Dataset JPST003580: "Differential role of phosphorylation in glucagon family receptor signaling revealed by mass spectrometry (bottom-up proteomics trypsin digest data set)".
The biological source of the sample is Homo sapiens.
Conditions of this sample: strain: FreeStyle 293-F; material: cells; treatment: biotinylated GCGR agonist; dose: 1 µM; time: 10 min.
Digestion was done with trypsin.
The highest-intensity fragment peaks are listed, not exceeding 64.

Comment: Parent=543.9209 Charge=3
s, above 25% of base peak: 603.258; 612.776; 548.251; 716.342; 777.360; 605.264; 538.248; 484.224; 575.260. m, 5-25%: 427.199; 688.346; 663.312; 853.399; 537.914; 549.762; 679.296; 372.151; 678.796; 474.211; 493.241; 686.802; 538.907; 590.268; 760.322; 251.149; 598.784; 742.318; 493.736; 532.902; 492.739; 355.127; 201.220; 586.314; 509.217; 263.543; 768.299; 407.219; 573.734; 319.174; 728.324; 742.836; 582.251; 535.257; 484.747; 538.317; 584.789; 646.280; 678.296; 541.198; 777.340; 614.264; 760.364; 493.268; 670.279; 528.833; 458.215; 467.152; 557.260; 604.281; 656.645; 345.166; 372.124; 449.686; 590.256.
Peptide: [Carbamidomethyl]-RMEELHNQEMQK - 60% or RM[Carbamidomethyl]EELHNQEMQK - 5% or other - 35%
The peaks do not settle the modification site.
Interpreted peaks for the first candidate:
| m/z | ion |
|---|---|
| 603.258 | b4 |
| 612.776 | b9 2+ |
| 548.251 | b8 2+ |
| 716.342 | b5 |
| 777.360 | y6 |
| 538.248 | p-NH3 3+ |
| 484.224 | b7 2+ |
| 575.260 | a4 |
| 427.199 | b6 2+ |
| 688.346 | a5 |
| 663.312 | y5 |
| 853.399 | b6 |
| 537.914 | p-H2O 3+ |
| 372.151 | int(NQE) |
| 474.211 | b3 |
| 760.322 | y6-NH3 |
| 251.149 | int(LH) |
| 742.318 | b11 2+ |
| 535.257 | y4 |
| 646.280 | y5-NH3 |
| 678.296 | b10 2+ |
| 345.166 | b2 |